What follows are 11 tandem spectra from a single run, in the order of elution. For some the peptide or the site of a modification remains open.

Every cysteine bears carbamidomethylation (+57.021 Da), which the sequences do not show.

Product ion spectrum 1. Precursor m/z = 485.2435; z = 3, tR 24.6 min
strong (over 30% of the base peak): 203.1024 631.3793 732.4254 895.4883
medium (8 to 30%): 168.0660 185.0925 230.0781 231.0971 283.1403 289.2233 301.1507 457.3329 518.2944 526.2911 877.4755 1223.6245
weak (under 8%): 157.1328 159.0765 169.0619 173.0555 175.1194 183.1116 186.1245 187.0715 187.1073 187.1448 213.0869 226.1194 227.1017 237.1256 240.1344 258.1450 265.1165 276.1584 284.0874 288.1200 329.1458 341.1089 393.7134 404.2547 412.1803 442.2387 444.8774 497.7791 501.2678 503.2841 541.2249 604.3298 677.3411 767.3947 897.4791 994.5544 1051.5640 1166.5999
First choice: TEGDGVYTLNDK(+14.02)K (confidence 0.80); else TEGDGVYTLNDKK(+14.02) (confidence 0.10)
Fragment assignments, assuming the first: 159.0765 = int EG-CO, 169.0619 = int EG-H2O, 173.0555 = int GD, 187.0715 = int EG, 203.1024 = a2, 213.0869 = b2-H2O, 230.0781 = int ND, 231.0971 = b2, 258.1450 = int DK(+14.02), 265.1165 = int YT, 288.1200 = b3, 289.2233 = y2, 329.1458 = int GDGV, 404.2547 = y3, 497.7791 = y8^2+, 501.2678 = y4-NH3, 518.2944 = y4, 526.2911 = y9^2+, 541.2249 = b6-H2O, 631.3793 = y5, 732.4254 = y6, 877.4755 = y7-H2O, 895.4883 = y7, 994.5544 = y8, 1051.5640 = y9, 1166.5999 = y10, 1223.6245 = y11

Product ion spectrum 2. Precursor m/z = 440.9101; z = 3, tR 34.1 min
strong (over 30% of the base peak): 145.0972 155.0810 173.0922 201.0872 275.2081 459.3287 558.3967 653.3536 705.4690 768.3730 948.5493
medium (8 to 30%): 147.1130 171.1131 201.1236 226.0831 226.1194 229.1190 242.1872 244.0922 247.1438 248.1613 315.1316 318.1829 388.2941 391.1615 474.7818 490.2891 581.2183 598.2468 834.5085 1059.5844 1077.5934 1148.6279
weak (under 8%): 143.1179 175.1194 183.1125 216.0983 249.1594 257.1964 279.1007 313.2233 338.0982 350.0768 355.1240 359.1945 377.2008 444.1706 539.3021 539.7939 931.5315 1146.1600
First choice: no peptide assigned

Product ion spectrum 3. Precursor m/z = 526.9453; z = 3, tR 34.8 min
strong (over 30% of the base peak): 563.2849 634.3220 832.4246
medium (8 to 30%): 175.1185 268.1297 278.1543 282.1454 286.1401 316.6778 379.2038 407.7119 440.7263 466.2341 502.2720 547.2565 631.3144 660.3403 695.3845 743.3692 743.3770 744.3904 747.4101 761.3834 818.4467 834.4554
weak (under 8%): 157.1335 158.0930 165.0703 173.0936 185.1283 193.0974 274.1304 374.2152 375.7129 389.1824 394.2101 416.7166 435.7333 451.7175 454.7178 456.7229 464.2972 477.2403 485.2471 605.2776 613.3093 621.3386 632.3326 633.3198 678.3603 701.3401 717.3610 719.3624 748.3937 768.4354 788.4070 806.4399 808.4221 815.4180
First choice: M(+15.99)QK(+14.02)EITALAPSTMK (confidence 0.70); else M(+15.99)QKE(+14.02)ITALAPSTMK (confidence 0.15)
Fragment assignments, assuming the first: 157.1335 = int AL-CO, 173.0936 = int TA, 185.1283 = int AL, 268.1297 = int PST-H2O, 274.1304 = b4^2+, 278.1543 = y2, 282.1454 = y5^2+, 286.1401 = int PST, 379.2038 = y3, 407.7119 = b7-H2O^2+, 416.7166 = b7^2+, 466.2341 = y4, 547.2565 = b4, 563.2849 = y5, 634.3220 = y6, 660.3403 = b5, 743.3770 = b6-H2O, 747.4101 = y7, 761.3834 = b6, 818.4467 = y8, 832.4246 = b7

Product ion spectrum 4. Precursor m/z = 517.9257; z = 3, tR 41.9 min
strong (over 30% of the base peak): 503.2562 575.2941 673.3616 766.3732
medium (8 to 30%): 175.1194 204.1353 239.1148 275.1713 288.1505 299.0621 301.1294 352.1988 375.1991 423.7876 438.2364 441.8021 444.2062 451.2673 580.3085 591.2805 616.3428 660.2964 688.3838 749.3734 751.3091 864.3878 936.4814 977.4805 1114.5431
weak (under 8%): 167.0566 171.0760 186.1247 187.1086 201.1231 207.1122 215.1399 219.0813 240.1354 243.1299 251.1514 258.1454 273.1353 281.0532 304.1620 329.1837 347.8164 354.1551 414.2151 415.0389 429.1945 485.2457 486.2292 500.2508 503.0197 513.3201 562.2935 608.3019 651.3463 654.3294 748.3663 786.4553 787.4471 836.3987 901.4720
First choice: no peptide assigned

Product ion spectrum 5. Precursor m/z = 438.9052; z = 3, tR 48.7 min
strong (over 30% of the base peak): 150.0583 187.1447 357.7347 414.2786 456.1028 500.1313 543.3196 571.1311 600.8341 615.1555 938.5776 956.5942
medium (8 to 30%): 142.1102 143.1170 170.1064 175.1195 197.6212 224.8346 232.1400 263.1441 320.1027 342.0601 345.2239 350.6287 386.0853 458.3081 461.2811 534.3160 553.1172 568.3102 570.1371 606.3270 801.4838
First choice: NDEELNK(+14.02)LLGR (confidence 0.85)
Fragment assignments: 175.1195 = y1, 232.1400 = y2, 345.2239 = y3, 357.7347 = y6^2+, 414.2786 = y7^2+, 458.3081 = y4, 534.3160 = y9-H2O^2+, 543.3196 = y9^2+, 600.8341 = y10^2+, 938.5776 = y8-H2O, 956.5942 = y8

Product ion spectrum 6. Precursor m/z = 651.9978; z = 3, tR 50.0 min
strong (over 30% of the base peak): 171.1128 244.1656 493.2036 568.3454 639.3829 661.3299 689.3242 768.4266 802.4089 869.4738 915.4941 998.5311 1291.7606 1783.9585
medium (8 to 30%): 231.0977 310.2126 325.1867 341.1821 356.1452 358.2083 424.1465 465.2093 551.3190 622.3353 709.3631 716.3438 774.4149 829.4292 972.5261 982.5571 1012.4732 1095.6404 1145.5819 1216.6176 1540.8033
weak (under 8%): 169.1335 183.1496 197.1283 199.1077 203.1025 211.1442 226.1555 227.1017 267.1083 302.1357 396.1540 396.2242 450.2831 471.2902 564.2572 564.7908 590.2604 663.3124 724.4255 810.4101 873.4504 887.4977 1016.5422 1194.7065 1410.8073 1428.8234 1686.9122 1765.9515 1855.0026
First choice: unassigned

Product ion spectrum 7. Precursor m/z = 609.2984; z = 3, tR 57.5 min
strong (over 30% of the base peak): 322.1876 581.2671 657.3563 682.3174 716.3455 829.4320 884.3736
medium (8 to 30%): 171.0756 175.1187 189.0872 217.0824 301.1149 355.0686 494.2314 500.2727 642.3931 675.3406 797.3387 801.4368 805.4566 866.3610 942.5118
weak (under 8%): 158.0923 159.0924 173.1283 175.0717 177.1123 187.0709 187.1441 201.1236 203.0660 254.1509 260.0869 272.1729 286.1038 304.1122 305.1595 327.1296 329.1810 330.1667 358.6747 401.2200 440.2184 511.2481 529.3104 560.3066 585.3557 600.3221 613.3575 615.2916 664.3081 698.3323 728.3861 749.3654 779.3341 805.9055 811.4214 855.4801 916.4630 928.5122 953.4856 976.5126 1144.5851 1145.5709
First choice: TDLEK(+14.02)DIISDTSGDFR (confidence 0.65); else TDLE(+14.02)KDIISDTSGDFR (confidence 0.15); else TDLEKD(+14.02)IISDTSGDFR (confidence 0.10)
Fragment assignments, assuming the first: 158.0923 = y1-NH3, 173.1283 = int IS-CO, 175.0717 = int SD-CO, 175.1187 = y1, 189.0872 = a2, 201.1236 = int IS, 203.0660 = int SD, 217.0824 = b2, 260.0869 = int SGD, 286.1038 = int SDT-H2O, 304.1122 = int SDT, 305.1595 = y2-NH3, 322.1876 = y2, 330.1667 = b3, 358.6747 = b6^2+, 494.2314 = y4, 500.2727 = int DLEK(+14.02), 581.2671 = y5, 664.3081 = y6-H2O, 675.3406 = y12-H2O^2+, 682.3174 = y6, 698.3323 = b6-H2O, 716.3455 = b6, 779.3341 = y7-H2O, 797.3387 = y7, 801.4368 = a7, 811.4214 = b7-H2O, 829.4320 = b7, 866.3610 = y8-H2O, 884.3736 = y8, 942.5118 = b8, 1144.5851 = b10

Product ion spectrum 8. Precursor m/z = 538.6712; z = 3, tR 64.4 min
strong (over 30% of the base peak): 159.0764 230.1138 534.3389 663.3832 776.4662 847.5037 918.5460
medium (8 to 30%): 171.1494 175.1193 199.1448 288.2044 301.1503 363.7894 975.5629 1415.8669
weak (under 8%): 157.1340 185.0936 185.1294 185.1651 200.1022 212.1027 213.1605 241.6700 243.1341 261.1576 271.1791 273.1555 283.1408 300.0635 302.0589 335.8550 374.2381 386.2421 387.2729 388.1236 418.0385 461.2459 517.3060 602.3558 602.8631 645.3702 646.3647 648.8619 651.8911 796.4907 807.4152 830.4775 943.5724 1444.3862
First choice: unknown

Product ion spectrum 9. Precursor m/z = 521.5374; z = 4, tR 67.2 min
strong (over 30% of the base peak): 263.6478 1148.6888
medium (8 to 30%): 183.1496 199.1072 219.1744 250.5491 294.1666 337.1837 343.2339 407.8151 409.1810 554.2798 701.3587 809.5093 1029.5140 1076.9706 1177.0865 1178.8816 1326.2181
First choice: no reliable match

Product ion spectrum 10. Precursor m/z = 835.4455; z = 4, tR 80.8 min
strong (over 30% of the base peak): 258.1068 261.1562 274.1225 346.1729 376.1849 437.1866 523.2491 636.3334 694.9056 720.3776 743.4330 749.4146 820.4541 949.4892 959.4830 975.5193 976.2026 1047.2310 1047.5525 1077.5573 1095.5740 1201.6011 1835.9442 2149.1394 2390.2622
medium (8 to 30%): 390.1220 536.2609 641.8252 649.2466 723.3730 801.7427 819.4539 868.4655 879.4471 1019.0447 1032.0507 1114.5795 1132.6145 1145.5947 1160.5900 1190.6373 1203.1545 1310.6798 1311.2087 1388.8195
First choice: SIVDYKPNLDLLE(+14.02)QQHQLIQEALIFDNK (confidence 0.15); else SIVDYK(+14.02)PNLDLLEQQHQLIQEALIFDNK (confidence 0.15)
Fragment assignments, assuming the first: 258.1068 = int QE, 261.1562 = y2, 376.1849 = y3, 523.2491 = y4, 636.3334 = y5, 749.4146 = y6, 820.4541 = y7, 949.4892 = y8, 975.5193 = y24^3+, 1032.0507 = y17-H2O^2+, 1077.5573 = y9, 1145.5947 = b10, 1190.6373 = y10, 1203.1545 = y20-NH3^2+, 2149.1394 = b18, 2390.2622 = b20

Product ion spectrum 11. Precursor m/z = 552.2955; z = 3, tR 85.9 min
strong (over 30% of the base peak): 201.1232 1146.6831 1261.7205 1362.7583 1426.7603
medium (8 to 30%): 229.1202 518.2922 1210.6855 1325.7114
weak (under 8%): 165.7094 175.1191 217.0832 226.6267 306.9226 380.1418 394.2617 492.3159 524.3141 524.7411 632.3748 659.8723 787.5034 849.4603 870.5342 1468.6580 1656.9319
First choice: DLTDYLM(+15.99)K(+28.03)ILTER (confidence 0.90)
Fragment assignments: 175.1191 = y1, 201.1232 = a2, 217.0832 = int TD, 229.1202 = b2, 380.1418 = int TDY, 492.3159 = y8-CH4SO^2+, 518.2922 = y4, 524.3141 = y8^2+, 787.5034 = y6, 870.5342 = y7-CH4SO, 1146.6831 = y9-CH4SO, 1210.6855 = y9, 1261.7205 = y10-CH4SO, 1325.7114 = y10, 1362.7583 = y11-CH4SO, 1426.7603 = y11

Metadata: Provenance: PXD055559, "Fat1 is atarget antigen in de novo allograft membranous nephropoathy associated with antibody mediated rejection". Biological source: Homo sapiens. Conditions of this sample: material: kidney allograft glomeruli (laser-microdissected, FFPE). Protein cleavage by trypsin. The spectra were recorded on Q Exactive.